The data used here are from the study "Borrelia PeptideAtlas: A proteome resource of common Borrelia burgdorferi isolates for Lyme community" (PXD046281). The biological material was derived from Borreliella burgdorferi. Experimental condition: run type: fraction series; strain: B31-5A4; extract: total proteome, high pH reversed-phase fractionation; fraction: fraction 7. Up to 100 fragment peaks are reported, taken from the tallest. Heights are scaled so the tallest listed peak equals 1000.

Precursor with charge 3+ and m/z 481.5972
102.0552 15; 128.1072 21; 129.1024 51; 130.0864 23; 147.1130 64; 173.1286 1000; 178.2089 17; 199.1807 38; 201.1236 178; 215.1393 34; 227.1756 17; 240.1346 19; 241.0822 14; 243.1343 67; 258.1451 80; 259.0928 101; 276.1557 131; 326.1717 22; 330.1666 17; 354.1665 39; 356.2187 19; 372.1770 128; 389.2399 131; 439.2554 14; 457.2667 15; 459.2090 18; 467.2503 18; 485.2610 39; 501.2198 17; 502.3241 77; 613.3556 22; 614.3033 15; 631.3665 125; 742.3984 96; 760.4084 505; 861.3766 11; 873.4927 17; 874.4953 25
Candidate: unassigned
Precursor neutral mass: 1441.770 Da